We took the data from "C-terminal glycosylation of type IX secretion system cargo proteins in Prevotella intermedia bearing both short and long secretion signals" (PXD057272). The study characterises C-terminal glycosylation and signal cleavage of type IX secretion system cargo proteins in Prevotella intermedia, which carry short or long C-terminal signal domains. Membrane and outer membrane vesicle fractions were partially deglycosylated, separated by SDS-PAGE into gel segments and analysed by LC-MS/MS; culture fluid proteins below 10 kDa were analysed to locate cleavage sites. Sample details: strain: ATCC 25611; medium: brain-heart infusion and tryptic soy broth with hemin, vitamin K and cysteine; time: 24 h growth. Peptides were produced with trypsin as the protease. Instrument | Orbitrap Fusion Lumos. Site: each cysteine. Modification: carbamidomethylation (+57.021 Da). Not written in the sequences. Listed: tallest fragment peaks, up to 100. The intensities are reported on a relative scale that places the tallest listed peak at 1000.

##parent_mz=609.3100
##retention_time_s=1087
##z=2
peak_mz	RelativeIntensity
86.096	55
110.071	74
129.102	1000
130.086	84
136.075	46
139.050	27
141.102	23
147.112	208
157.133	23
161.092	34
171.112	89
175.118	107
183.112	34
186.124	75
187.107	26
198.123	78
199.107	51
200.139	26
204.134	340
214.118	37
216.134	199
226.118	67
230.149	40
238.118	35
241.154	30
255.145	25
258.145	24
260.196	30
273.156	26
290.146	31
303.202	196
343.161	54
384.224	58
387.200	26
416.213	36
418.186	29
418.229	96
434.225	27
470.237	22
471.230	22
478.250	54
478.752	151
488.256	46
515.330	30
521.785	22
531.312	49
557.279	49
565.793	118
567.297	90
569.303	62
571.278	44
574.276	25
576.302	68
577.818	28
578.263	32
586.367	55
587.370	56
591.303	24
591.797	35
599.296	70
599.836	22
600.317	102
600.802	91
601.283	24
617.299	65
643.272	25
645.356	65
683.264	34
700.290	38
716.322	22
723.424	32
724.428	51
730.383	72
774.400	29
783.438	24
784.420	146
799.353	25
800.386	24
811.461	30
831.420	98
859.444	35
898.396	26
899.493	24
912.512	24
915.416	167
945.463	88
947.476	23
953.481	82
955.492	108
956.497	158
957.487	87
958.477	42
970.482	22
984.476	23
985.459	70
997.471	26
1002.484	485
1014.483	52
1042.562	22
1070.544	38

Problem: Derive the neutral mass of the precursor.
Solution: 1216.605 Da. Working: subtract the proton mass 1.00728 from the m/z, then multiply by 2.

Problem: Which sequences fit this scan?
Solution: SKGNGENLDVGK
How sure: almost certain, 99%

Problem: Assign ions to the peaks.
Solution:
m/z 86.096: imm L/I
m/z 129.102: y1-H2O
m/z 130.086: y1-NH3
m/z 147.112: y1
m/z 186.124: y2-H2O
m/z 187.107: y2-NH3
m/z 198.123: b2-H2O
m/z 199.107: b2-NH3
m/z 204.134: y2
m/z 216.134: b2
m/z 255.145: b3-H2O
m/z 273.156: b3
m/z 303.202: y3
m/z 343.161: NLD internal
m/z 387.200: b4
m/z 416.213: y8++
m/z 418.229: y4
m/z 531.312: y5
m/z 557.279: y11-NH3++
m/z 565.793: y11++
m/z 645.356: y6
m/z 774.400: y7
m/z 800.386: b8
m/z 831.420: y8
m/z 898.396: b9-NH3
m/z 915.416: b9
m/z 945.463: y9
m/z 984.476: y10-H2O
m/z 985.459: y10-NH3
m/z 1002.484: y10
m/z 1014.483: b10

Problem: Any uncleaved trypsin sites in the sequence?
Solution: Yes, 1: after K2.

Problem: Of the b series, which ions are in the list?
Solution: b2, b3, b4, b8, b9 and b10.

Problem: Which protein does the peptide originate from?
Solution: TonB-dependent receptor (CLI71_04205, A0A2A6EGH3), residues 675 to 686 (other genes whose proteins hold it: 6).